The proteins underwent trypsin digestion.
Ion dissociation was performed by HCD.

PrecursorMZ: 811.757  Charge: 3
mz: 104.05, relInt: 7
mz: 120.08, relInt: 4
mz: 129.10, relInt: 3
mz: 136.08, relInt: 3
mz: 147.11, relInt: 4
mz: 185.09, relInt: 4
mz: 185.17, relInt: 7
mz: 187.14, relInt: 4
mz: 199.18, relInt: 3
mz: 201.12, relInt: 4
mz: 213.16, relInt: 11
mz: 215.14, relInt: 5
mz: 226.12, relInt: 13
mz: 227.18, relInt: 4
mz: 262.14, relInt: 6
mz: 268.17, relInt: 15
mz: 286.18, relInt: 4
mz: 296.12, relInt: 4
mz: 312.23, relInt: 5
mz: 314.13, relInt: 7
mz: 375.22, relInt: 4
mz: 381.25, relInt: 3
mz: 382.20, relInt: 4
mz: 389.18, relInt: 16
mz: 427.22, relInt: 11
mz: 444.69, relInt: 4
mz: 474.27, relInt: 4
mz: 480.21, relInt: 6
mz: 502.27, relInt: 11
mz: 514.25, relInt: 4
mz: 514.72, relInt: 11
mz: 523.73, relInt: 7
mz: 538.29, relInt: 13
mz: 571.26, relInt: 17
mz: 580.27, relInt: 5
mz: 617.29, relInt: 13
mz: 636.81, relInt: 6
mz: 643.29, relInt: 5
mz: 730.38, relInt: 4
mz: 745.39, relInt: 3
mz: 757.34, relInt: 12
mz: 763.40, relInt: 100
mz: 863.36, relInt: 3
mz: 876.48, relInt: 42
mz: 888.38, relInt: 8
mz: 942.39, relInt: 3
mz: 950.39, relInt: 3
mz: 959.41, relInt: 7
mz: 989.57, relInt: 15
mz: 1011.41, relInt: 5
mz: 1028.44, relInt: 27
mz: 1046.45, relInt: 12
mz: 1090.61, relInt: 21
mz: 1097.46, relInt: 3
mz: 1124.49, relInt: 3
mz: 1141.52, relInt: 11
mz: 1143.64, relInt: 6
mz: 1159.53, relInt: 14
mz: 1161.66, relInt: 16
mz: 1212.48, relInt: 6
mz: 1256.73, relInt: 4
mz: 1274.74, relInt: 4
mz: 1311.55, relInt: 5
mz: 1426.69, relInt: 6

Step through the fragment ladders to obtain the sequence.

Precursor at m/z 811.757 and 3+, hence neutral mass 2432.249 Da.

Series: y; read from: C-terminus; start: water plus a proton (19.018):
y1 147.11: +128.09 = K
y2 262.14: +115.03 = D
y3 375.22: +113.08 = L/I
y4 538.29: +163.07 = Y
y6 763.40: +225.11 = a mass that would fit P + Q
y7 876.48: +113.08 = L/I
y8 989.57: +113.09 = L/I
y9 1090.61: +101.04 = T
y10 1161.66: +71.05 = A
y11 1274.74: +113.08 = L/I
From the last y ion to the intact peptide (MH+): 1158.52 = a gap, left open

b ladder (N-terminus first), start = proton (1.007):
b2 185.09: +184.08 = a mass that would fit P + S
b3 314.13: +129.04 = E
b4 427.22: +113.09 = L/I
b5 514.25: +87.03 = S
b6 643.29: +129.04 = E
b7 757.34: +114.05 = N
b8 888.38: +131.04 = M
b9 959.41: +71.03 = A
b10 1046.45: +87.04 = S
b11 1159.53: +113.08 = L/I

What the steps support is {184.08}ELSENMASLLATLL{225.11}YLDK; they leave the rest open. Mass does not tell L from I, so L stands for either.

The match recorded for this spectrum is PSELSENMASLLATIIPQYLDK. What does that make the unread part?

PS weighs 184.085, for the gap of 184.08.
PQ weighs 225.111, for the gap of 225.11.
The peptide's calculated mass is 2432.251 Da.

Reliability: very high, 99%
Peak assignments: y1+ (147.11), y2+ (262.14), y3+ (375.22), y4+ (538.29), y6+ (763.40), y6++ (382.20), y7+ (876.48), y8+ (989.57), y9+ (1090.61), y10+ (1161.66), y11+ (1274.74), b2+ (185.09), b3+ (314.13), b4+ (427.22), b5+ (514.25), b6+ (643.29), b7+ (757.34), b8+ (888.38), b9+ (959.41), b10+ (1046.45), b11+ (1159.53), y1-H2O+ (129.10), y6-H2O+ (745.39), y10-H2O+ (1143.64), y11-H2O+ (1256.73), b3-H2O+ (296.12), b9-NH3+ (942.39), b10-H2O+ (1028.44), b11-H2O+ (1141.52), b14-H2O+ (1426.69), internal-TI-CO (187.14), internal-LL-CO (199.18), internal-LS (201.12), internal-TI (215.14), internal-PQ (226.12), internal-LL (227.18), internal-LAT-H2O (268.17), internal-LAT (286.18), internal-PQY (389.18), internal-IPQY (502.27), internal-PQYLD (617.29), imm M (104.05), imm Y (136.08)